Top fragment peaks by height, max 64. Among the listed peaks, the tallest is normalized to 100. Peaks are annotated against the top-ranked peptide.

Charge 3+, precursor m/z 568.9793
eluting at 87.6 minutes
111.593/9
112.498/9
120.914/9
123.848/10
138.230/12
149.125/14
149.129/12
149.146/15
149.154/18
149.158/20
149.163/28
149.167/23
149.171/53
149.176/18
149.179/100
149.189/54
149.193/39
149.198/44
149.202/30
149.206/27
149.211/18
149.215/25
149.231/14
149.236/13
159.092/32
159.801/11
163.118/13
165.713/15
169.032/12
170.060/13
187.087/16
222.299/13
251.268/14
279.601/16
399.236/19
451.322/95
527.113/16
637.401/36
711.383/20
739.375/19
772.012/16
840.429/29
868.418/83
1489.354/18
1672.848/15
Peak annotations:
451.322 y1
637.401 y2
399.236 b3
739.375 b6
868.418 b7
711.383 a6
840.429 a7
159.092 imm(W)
Candidates:
- ELRPNEEVTWK(tmtpro) - 0.99
Formula: C70[13C]7H122N18[15N]2O23
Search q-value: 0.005
Protein: NADH dehydrogenase [ubiquinone] 1 beta subcomplex subunit 1 (Ndufb1, P0DN34)
Species: Mus musculus
Order not shown by the fragments: E1-R3, P4-E6, V8-T9

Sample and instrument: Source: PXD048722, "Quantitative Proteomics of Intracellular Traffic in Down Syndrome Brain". The origin of the sample is Mus musculus. The digestion used trypsin. What were the spectra measured on? Orbitrap Fusion.